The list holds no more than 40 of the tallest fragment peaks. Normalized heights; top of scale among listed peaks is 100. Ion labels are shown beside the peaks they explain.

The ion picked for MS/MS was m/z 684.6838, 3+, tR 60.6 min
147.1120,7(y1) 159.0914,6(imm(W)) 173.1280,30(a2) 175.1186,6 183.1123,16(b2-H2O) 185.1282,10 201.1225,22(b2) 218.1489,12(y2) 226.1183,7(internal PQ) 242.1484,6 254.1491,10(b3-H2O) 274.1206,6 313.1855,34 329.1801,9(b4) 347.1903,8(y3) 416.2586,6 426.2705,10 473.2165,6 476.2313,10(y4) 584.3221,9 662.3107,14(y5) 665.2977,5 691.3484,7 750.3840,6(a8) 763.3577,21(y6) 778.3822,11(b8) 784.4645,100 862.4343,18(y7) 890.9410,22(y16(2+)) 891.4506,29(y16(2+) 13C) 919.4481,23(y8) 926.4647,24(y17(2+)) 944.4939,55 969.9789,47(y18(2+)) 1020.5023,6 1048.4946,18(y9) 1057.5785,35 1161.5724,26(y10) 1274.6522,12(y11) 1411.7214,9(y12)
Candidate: ISAGPQSHILEGVTWEEAK (prob. 99%)
Modifications: none | Molecular formula: C91H142N24O30 | Monoisotopic mass: 2051.0324 Da | Precursor mass error: -1.4 ppm | Intensity explained: 58% | Cleavages seen: 16 of 18 | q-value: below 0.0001
Probable co-eluting peptide: LAQLC(cam)PTAVLQR [z=2] - y1 175.1186, b2 185.1282, b3 313.1855, y3 416.2586, b4 426.2705, y7 784.4645, y8 944.4939, y9 1057.5785

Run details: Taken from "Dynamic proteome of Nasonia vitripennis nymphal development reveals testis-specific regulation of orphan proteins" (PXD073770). This sample is of Nasonia vitripennis origin. The digest was prepared with trypsin. Source instrument: Q Exactive HF.